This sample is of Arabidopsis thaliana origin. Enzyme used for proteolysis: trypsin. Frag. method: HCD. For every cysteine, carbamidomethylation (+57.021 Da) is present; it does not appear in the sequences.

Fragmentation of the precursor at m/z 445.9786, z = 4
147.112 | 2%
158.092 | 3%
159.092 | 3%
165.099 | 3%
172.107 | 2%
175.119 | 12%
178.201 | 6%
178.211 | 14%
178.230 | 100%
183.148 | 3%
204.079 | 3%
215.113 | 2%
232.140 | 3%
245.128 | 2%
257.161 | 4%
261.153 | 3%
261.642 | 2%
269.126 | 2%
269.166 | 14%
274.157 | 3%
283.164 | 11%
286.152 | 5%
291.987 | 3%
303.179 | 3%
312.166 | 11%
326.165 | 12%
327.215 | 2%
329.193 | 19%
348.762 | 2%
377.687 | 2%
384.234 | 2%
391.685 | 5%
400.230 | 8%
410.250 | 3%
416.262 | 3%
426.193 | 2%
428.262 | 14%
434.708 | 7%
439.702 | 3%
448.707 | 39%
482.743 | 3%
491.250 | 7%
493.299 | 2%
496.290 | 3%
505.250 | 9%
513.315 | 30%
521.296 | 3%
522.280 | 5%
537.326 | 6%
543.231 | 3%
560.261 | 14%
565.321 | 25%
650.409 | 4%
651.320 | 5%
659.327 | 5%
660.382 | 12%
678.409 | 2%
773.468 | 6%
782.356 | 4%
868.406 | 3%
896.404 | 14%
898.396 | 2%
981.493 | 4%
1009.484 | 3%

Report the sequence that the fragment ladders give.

The precursor's neutral mass is 1779.885 Da, given m/z 445.9786 and charge 4+.

y-ion ladder, read starting at the C-terminus, from H2O plus a proton (19.018):
y1 175.119: +156.101 = R
y2 232.140: +57.021 = G
y3 329.193: +97.053 = P
y4 400.230: +71.037 = A
y5 560.261: +160.031 = C(+57.02)
y6 659.327: +99.066 = V
From the last y ion to the whole peptide (MH+): 1121.57 = an open gap

From the N-terminus, the b series, with one proton (1.007) as its origin:
b2 286.152: +285.145 = possibly E + R, or V + W (order not shown)
b4 522.280: +236.128 = possibly H + V (order not shown)
b5 651.320: +129.040 = E
b6 782.356: +131.036 = M
b7 896.404: +114.048 = N
b8 1009.484: +113.080 = L/I

Between the cleavages of b 1009.484 and y 659.327, by the precursor mass: 113.09 = L/I

Partial sequence: <gap 285.145><gap 236.128>EMNLLVCAPGR. Mass does not tell L from I, so L stands for either.

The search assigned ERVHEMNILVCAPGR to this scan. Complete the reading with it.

285.145 = ER (calculated 285.144)
236.128 = VH (calculated 236.127)
Its calculated mass is 1779.887 Da, and the precursor gives 1779.885.

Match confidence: 0.99
Peak assignments: b7^2 = 448.71, y3 = 329.19, b7 = 896.40, y5 = 560.26, b5^2 = 326.17, y1 = 175.12, y3-NH3 = 312.17, b8^2 = 505.25, y4 = 400.23, b6^2 = 391.69, y6 = 659.33, b5 = 651.32, b2 = 286.15, b4 = 522.28, a8 = 981.49, b6 = 782.36, y2 = 232.14, b7-H2O^2 = 439.70, y3^2 = 165.10, y5-NH3 = 543.23, a7 = 868.41, y1-NH3 = 158.09, b8 = 1009.48, y2-NH3 = 215.11, b2-NH3 = 269.13, b4^2 = 261.64
Probably co-isolated: RGITHLFPIQR [z=3] - y2 = 303.18, b3 = 327.22, y3 = 416.26, b4 = 428.26, y4 = 513.32, b5 = 565.32, y5 = 660.38, b6 = 678.41, y6 = 773.47